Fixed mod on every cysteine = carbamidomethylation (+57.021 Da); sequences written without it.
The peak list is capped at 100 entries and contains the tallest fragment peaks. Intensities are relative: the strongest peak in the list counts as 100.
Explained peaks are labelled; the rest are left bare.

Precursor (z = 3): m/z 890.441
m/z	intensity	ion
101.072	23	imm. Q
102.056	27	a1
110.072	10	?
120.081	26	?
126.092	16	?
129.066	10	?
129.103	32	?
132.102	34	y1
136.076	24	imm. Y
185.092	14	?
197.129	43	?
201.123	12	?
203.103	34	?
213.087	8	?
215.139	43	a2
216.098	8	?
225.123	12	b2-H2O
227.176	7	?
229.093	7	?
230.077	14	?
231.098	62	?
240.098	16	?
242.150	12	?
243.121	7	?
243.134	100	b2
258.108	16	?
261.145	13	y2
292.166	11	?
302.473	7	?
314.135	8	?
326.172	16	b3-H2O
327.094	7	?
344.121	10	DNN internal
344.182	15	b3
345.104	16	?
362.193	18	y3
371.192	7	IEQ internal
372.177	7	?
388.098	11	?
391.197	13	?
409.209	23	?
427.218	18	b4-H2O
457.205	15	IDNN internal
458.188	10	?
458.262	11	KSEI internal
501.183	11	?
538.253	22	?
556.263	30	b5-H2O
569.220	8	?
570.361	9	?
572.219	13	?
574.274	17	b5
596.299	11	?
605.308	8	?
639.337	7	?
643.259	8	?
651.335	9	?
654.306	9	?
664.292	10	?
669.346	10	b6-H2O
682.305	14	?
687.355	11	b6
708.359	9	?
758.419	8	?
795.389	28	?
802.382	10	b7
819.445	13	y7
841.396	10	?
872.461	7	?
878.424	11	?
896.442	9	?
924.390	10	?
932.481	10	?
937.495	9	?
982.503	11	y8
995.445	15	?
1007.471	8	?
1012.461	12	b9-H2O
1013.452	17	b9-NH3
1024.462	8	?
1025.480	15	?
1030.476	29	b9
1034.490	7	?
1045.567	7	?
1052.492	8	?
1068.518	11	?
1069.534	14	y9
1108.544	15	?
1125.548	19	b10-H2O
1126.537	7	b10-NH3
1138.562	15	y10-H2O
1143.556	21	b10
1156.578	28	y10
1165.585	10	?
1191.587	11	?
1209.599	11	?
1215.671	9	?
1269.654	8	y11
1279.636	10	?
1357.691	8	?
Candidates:
#1 ELTTEIDNNIEQISSYKSEITEL [99%]
PTMs: none | Elemental formula: C114H185N27O46 | Calculated mass: 2668.2967 Da | Intensity explained: 43% | Bonds covered: 15 of 22 | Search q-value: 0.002 | Precursor neutral mass: 2668.301 Da | Cleavage: one end was not made by the enzyme | Order taken from the database: E1-L2, T4-E5, E11-Q12, K17-I20

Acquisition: The sample originates from Homo sapiens. Experimental condition: material: skin epidermis. The protein sample was treated with trypsin for digestion. Fragment spectra were generated by HCD and measured on Q Exactive.